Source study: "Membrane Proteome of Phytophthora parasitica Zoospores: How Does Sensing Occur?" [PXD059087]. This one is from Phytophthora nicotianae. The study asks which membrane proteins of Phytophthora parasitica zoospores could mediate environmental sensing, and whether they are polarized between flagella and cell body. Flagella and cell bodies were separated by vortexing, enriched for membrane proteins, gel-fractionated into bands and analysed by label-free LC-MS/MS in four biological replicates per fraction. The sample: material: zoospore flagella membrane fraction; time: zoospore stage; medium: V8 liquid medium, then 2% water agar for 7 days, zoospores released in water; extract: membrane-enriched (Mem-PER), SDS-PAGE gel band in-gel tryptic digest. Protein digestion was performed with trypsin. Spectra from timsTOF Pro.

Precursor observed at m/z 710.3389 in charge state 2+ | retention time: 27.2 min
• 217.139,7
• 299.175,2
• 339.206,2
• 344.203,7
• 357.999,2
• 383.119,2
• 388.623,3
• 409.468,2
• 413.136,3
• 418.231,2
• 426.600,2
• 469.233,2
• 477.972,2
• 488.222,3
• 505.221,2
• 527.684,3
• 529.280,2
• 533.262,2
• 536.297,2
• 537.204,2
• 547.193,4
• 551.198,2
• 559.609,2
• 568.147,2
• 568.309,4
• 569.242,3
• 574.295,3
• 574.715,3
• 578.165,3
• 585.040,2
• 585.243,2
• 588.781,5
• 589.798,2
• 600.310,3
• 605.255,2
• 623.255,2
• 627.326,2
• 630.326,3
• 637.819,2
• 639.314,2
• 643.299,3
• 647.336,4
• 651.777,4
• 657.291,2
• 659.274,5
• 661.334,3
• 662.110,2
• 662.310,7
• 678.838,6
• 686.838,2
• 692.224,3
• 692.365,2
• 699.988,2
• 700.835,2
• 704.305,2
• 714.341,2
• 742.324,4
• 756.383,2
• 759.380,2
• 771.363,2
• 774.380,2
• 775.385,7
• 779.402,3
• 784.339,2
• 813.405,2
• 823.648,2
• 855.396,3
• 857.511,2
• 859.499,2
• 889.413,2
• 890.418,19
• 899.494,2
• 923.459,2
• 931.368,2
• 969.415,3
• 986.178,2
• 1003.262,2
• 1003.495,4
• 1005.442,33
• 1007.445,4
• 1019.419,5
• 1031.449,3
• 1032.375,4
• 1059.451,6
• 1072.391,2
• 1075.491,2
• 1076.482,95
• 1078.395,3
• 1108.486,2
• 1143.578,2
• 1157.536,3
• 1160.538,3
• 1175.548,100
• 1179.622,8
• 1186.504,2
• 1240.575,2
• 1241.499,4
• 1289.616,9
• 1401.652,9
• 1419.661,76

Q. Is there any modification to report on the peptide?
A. No, none to report.

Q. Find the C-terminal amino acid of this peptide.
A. K, that is, lysine.

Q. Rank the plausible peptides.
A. MIVADDLEDAAEK
Estimated probability: 99%
Lower-ranked matches: none

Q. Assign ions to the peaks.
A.
1175.548  y11
1076.482  y10
1005.442  y9
890.418  y8
662.310  y6
217.139  a2
775.385  y7
344.203  b3
1059.451  y10-NH3
1157.536  y11-H2O
418.231  y4
533.262  y5

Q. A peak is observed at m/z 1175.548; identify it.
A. Identity of m/z 1175.548: y11 - the last 11 residues (VADDLEDAAEK), charge 1+.

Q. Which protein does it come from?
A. Succinate--CoA ligase [ADP-forming] subunit beta, mitochondrial (L914_20686, W2HVT8), residues 403 to 415; number of other genes with the same peptide: 1.

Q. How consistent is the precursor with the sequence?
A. The m/z should be 710.3372 in theory, so the error is +2.3 ppm.